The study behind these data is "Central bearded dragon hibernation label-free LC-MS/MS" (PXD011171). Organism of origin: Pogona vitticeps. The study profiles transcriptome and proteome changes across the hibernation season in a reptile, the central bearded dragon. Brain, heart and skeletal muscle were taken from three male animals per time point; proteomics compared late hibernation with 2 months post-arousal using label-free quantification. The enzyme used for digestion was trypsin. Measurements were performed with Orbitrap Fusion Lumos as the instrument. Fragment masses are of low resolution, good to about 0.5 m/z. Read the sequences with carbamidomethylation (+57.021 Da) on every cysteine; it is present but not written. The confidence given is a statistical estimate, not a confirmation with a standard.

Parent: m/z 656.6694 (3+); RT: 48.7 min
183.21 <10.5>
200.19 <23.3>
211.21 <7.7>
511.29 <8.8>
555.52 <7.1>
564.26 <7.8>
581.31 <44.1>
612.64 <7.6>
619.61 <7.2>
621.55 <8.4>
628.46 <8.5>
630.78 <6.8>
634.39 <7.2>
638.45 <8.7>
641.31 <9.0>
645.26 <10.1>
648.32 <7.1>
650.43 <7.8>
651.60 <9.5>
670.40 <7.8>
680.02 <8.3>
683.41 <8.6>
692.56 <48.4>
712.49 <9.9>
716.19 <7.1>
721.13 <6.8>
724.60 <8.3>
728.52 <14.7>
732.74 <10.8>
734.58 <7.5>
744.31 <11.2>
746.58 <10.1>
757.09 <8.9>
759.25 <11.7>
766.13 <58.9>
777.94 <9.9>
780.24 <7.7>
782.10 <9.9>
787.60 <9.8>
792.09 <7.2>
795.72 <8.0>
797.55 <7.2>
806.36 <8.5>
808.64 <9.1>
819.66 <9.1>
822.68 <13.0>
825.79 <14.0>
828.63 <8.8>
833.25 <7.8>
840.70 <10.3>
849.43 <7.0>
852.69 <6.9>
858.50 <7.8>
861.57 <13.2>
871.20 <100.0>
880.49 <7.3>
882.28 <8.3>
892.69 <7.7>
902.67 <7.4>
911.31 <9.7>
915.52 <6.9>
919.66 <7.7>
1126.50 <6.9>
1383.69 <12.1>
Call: NIPIFPCHKNCTPTLR [high, 90%]
Formula: C86H138N26O23S2
Monoisotopic mass: 1966.9870 Da
Precursor error: -0.3 ppm
Matched intensity: 45%
Source protein: Regulator of G-protein signaling 7 isoform X1 (RGS7, A0ABM5FV32)
Protein positions: 496-511
Measured neutral mass: 1966.986 Da
Marked peaks:
871.20,y14++
766.13,y12++
692.56,y11++
581.31,y14+++
200.19,a2+
861.57,y7+
822.68,y13++
1383.69,y11+
840.70,b14++
757.09,y12-H2O++
511.29,y12+++
211.21,b2-NH3+
1126.50,y9+